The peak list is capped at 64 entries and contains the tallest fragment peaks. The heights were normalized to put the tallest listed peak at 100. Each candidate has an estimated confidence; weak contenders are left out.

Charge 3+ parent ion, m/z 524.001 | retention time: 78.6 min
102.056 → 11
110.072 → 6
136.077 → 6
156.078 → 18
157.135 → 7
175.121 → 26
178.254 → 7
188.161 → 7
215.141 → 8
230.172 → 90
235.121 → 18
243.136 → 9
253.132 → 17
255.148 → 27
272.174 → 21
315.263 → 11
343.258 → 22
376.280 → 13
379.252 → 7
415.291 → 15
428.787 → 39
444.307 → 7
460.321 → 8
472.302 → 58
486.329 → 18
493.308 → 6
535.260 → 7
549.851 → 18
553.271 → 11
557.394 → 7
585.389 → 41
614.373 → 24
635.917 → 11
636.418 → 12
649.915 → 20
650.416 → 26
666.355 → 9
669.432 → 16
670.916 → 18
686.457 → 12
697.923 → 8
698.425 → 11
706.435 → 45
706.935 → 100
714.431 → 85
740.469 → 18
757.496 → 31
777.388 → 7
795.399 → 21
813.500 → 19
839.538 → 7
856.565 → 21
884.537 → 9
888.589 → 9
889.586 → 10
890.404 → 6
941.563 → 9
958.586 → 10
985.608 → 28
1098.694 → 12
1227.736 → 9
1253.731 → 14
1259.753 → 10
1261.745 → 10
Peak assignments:
| m/z | ion |
|---|---|
| 175.121 | y1 |
| 272.174 | y2 |
| 686.457 | y4 |
| 757.496 | y5 |
| 379.252 | y5²⁺ |
| 856.565 | y6 |
| 428.787 | y6²⁺ |
| 985.608 | y7 |
| 493.308 | y7²⁺ |
| 1098.694 | y8 |
| 549.851 | y8²⁺ |
| 1227.736 | y9 |
| 614.373 | y9²⁺ |
| 343.258 | b1 |
| 472.302 | b2 |
| 585.389 | b3 |
| 714.431 | b4 |
| 813.500 | b5 |
| 884.537 | b6 |
| 941.563 | b7 |
| 649.915 | b8²⁺ |
| 255.148 | y2-NH3 |
| 669.432 | y4-NH3 |
| 740.469 | y5-NH3 |
| 839.538 | y6-NH3 |
| 315.263 | a1 |
| 444.307 | a2 |
| 557.394 | a3 |
| 215.141 | int EI-CO |
| 243.136 | int EI |
| 415.291 | int GK[+229.1629] |
| 486.329 | int AGK[+229.1629] |
| 102.056 | Imm-E |
| 230.172 | tag ion |
| 650.416 | b8²⁺ isotope |
Leading candidate: [+229.1629]-LEIEVAGK[+229.1629]PR
Posterior probability: 99%
Next best: nothing close
Molecular formula: C65[13C]8H126N16[15N]2O19
Cleavages seen: 9 of 9
Protein: Methionine--tRNA ligase (metG, B8FY31)
Species: Desulfitobacterium hafniense

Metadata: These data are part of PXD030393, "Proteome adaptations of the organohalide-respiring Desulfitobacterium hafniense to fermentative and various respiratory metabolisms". Source organism: Desulfitobacterium hafniense DCB-2. Digestion of the proteins employed trypsin. Instrument = Orbitrap Fusion Lumos; fragmentation = HCD.